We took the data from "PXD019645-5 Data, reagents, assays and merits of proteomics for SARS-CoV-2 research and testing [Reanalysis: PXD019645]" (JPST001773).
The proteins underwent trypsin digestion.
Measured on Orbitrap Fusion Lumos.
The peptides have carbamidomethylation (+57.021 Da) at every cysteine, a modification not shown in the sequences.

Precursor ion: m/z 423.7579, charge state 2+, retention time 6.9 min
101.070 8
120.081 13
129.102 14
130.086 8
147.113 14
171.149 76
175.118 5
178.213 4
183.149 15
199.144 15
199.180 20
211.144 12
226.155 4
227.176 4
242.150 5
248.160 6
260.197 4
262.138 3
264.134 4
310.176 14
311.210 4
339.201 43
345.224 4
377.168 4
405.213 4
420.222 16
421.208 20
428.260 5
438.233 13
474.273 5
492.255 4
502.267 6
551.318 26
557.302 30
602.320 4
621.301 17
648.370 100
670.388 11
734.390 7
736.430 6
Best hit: VVPLQYK
Posterior probability: 0.98
Monoisotopic mass: 845.5011 Da | Precursor error: +0.2 ppm | Share of listed intensity explained: 71% | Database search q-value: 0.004 | Neutral mass: 845.501 Da | Order taken from the database: none
Assignments: 147.113 = y1 | 310.176 = y2 | 438.233 = y3 | 551.318 = y4 | 648.370 = y5 | 199.144 = b2 | 129.102 = y1-18 | 130.086 = y1-17 | 420.222 = y3-18 | 421.208 = y3-17 | 171.149 = a2 | 183.149 = int. PL-28 | 211.144 = int. PL | 242.150 = int. LQ | 339.201 = int. PLQ | 405.213 = int. LQY | 502.267 = int. PLQY | 101.070 = imm. Q